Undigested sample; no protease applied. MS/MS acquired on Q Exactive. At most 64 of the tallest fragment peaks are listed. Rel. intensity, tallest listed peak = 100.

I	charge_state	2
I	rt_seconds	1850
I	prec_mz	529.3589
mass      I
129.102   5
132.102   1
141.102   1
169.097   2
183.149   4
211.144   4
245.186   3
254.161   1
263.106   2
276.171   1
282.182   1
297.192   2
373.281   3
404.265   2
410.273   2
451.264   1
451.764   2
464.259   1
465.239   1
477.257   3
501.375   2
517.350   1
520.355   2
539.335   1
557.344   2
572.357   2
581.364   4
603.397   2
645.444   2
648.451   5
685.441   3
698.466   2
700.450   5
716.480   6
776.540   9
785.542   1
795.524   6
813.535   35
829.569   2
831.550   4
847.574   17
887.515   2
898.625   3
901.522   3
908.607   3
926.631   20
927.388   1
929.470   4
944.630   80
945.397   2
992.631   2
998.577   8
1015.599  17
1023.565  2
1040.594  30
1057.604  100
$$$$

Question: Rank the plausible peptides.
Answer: LPAKFKKLL, secure, 99%

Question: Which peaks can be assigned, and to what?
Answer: {"132.102": "y1", "245.186": "y2", "373.281": "y3", "501.375": "y4", "648.451": "y5", "776.540": "y6", "847.574": "y7", "944.630": "y8", "211.144": "b2", "282.182": "b3", "410.273": "b4", "557.344": "b5", "685.441": "b6", "813.535": "b7", "926.631": "b8", "539.335": "b5-H2O", "795.524": "b7-H2O", "908.607": "b8-H2O", "183.149": "a2", "785.542": "a7", "898.625": "a8", "520.355": "parent-H2O++", "141.102": "int. PA-CO", "169.097": "int. PA", "276.171": "int. KF", "297.192": "int. PAK", "404.265": "int. KFK", "517.350": "int. FKKL", "572.357": "int. PAKFK", "700.450": "int. PAKFKK"}

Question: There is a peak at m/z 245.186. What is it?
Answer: m/z 245.186 is identified as y2, representing the last 2 residues (LL), charge 1+.